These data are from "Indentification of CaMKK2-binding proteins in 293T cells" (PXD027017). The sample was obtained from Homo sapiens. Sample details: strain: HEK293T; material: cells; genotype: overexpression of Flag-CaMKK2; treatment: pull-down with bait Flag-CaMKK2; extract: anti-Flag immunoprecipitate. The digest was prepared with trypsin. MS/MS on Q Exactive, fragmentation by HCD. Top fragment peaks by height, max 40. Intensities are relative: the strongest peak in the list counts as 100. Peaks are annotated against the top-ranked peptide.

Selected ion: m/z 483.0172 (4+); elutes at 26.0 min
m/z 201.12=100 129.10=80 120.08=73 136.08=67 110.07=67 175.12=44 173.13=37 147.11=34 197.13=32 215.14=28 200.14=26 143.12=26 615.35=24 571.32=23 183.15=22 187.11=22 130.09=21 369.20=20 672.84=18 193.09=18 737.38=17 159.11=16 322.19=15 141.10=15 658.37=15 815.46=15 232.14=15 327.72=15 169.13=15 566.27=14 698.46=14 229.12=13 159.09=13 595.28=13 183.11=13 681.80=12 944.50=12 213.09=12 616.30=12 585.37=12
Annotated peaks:
* 175.12 = y1
* 232.14 = y2
* 369.20 = y3
* 672.84 = y12^2+
* 197.13 = b2
* 585.37 = b5
* 566.27 = y10-NH3^2+
* 169.13 = a2
* 110.07 = imm. H
* 120.08 = imm. F
Best candidate: VPLKFPVQENASHLHGR
Confidence: probable, 90%
PTMs: none
Theoretical neutral mass: 1928.0381 Da
Share of listed intensity explained: 29%
Bonds covered: 5 of 16
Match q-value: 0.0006
From protein: Ferry endosomal RAB5 effector complex subunit 3 (FERRY3, Q9NQ89)
Stretches of unproven order: V1-P2, L3-F5, P6-L14